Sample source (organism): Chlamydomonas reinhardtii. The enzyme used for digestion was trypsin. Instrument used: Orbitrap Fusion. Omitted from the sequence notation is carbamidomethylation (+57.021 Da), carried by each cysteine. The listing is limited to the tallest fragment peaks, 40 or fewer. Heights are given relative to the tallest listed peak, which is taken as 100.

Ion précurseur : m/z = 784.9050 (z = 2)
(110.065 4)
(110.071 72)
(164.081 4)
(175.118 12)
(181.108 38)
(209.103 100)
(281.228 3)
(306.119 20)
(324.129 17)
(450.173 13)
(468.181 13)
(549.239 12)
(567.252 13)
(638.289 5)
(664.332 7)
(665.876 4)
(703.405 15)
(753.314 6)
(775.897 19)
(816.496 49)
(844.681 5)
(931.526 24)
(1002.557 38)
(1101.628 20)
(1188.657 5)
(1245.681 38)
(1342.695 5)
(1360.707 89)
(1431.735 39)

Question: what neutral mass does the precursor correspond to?
1567.795 Da, found by subtracting 1.00728 from the m/z and multiplying the difference by 2.

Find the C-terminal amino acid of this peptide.
R, arginine.

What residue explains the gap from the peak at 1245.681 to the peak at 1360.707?
Taking the difference yields 115.026, in agreement with aspartate (D), residue mass 115.027.

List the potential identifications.
HADGSVADLGTTGVLR
ID confidence: confident, 99%

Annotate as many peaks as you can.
{"110.071": "imm. H", "175.118": "y1", "181.108": "a2", "209.103": "b2", "306.119": "b3-18", "324.129": "b3", "450.173": "b5-18", "468.181": "b5", "549.239": "b6-18", "567.252": "b6", "638.289": "b7", "703.405": "y7", "753.314": "b8", "775.897": "parent-18^2", "816.496": "y8", "931.526": "y9", "1002.557": "y10", "1101.628": "y11", "1188.657": "y12", "1245.681": "y13", "1342.695": "y14-18", "1360.707": "y14", "1431.735": "y15"}